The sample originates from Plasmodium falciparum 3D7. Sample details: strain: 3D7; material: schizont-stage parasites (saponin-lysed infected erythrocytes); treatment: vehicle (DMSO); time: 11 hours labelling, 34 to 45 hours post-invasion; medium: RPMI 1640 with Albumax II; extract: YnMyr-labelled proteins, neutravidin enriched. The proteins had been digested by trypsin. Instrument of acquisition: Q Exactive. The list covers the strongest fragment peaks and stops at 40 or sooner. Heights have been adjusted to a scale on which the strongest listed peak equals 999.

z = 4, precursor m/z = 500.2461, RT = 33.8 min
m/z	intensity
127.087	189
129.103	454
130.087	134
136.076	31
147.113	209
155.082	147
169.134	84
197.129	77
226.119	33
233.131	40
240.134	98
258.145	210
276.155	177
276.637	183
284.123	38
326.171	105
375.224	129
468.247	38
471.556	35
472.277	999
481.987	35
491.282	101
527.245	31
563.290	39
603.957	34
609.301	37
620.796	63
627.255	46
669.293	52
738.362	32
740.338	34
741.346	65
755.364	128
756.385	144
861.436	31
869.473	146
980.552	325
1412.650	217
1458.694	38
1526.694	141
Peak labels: 147.113: y1+ +K; 276.155: y2+ +E; 375.224: y3+ +V; 472.277: y4+ +P; 155.082: b2+ +GP; 284.123: b3+ +E; 527.245: b5+ +DK; 755.364: b7+ +VE; 563.290: b10++ +KLE; 1412.650: b13+ +DGD; 471.556: b13+++; 1526.694: b14+ +N; 129.103: y1-H2O+; 130.087: y1-NH3+; 258.145: y2-H2O+; 741.346: y7-NH3+; 127.087: a2+; 169.134: int(PV-CO); 197.129: int(PV); 326.171: int(PVE)
Top hit: GPEDKVEKLEDGDNPVEK
Certainty: very high
Also possible: n/a
Modified residues: none | Elemental formula: C84H136N22O34 | Calculated mass: 1996.9589 Da | Precursor mass error: -1.8 ppm | Intensity explained: 70% | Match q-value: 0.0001 | Order not shown by the fragments: G1-P2, D4-K5, V6-E7, K8-E10, D11-D13